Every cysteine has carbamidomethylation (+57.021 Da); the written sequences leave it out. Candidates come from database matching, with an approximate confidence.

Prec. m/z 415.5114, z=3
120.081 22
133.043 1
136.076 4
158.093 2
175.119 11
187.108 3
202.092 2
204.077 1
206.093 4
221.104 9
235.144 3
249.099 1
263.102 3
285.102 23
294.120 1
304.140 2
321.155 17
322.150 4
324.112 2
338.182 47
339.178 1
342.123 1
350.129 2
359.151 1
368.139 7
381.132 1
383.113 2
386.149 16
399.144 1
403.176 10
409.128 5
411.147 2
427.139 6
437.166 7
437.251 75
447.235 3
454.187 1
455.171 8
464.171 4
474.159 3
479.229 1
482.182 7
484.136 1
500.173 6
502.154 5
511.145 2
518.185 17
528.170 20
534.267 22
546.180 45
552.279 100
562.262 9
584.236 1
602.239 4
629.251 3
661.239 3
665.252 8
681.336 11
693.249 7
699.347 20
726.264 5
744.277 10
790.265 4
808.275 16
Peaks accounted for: 120.081 = F immonium, 133.043 = C(cam) immonium, 136.076 = Y immonium, 158.093 = y_1-17, 175.119 = y_1, 221.104 = b_2-64, 263.102 = internal FD, 285.102 = b_2, 321.155 = y_2-17, 322.150 = b_3-64, 338.182 = y_2, 368.139 = b_3-18, 381.132 = internal HTC-18, 386.149 = b_3, 399.144 = internal HTC, 437.251 = y_3, 482.182 = b_4-64, 518.185 = a_4, 528.170 = b_4-18, 534.267 = y_4-18, 546.180 = b_4, 552.279 = y_4, 629.251 = b_5-64, 665.252 = a_5, 681.336 = y_5-18, 693.249 = b_5, 699.347 = y_5, 744.277 = b_6-64, 790.265 = b_6-18, 808.275 = b_6
Interpretation: M(ox)HTCFDVYR (very strong, 99%)
Molecular formula: C53H77N15O16S2
Theoretical neutral mass: 1243.5114 Da
Backbone bonds with an ion: 7 of 8
Protein's organism: Homo sapiens
Order not shown by the fragments: M1-H2

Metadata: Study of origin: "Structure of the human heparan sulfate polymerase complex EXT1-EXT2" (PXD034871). Species: Homo sapiens. Proteins were cut into peptides with trypsin. Tandem mass spectra were obtained on Q Exactive.